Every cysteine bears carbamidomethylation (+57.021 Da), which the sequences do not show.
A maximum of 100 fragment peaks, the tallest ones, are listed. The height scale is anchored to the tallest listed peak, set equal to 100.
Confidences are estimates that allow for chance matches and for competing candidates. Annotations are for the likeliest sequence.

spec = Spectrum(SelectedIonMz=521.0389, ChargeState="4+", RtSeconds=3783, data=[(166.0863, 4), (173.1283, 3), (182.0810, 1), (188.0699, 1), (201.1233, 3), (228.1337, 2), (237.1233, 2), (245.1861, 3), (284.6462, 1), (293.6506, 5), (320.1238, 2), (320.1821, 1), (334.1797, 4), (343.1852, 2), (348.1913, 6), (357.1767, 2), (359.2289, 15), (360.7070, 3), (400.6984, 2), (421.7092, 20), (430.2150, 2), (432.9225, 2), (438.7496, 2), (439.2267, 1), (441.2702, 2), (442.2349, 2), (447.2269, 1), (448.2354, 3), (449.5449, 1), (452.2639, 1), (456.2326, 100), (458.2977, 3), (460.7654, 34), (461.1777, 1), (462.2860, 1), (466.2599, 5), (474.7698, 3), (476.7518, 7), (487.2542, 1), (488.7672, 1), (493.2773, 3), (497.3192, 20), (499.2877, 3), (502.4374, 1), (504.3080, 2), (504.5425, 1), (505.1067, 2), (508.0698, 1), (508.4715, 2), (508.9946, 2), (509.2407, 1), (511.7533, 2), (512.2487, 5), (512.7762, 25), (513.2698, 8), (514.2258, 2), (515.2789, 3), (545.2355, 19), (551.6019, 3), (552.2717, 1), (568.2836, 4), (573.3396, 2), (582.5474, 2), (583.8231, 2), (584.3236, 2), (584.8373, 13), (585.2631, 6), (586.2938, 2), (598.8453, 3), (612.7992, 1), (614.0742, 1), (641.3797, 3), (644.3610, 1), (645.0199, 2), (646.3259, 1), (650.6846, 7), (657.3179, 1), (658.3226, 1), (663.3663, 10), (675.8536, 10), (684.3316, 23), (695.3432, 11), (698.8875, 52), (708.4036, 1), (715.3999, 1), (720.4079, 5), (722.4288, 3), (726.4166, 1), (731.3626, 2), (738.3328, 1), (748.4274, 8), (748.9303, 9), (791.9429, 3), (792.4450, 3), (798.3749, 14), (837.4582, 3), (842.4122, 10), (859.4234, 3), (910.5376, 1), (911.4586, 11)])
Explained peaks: y2 (245.1861), y10^2+ (584.8373), y11^2+ (641.3797), y12^2+ (698.8875), y12^3+ (466.2599), y13^2+ (748.4274), y13^3+ (499.2877), y14^2+ (791.9429), b5 (586.2938), b5^2+ (293.6506), b6^2+ (343.1852), b7^2+ (400.6984), b17^3+ (650.6846), b5-H2O (568.2836), b5-H2O^2+ (284.6462), b6-H2O^2+ (334.1797), b8-H2O^2+ (448.2354), y13^2+ isotope (748.9303), y14^2+ isotope (792.4450)
Proposed peptide: DRQVSVDLPDQKGRLEIL
Match confidence: 90%
Not ruled out: none
Modified residues: none; Elemental formula: C89H153N27O30; Precursor error: -0.6 ppm; Explained intensity: 22%; Bonds covered: 7 of 17; From protein: AAA+ ATPase domain-containing protein (CHLRE_17g720050v5, A8J6C7); Position in protein: 378-395; Organism: Chlamydomonas reinhardtii; Stretches of unproven order: D1-V4, P9-E16

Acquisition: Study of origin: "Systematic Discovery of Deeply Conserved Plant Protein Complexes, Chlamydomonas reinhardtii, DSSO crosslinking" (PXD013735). Source organism: Chlamydomonas reinhardtii. Sample details: run type: fraction series; strain: UTEX 90; material: whole-cell native extract; treatment: DSSO crosslinking (0.5 mM, 1 hour); extract: size exclusion chromatography fraction of native extract; fraction: SEC fraction 15. Proteolysis: chymotrypsin. Acquisition: CID on Orbitrap Fusion Lumos.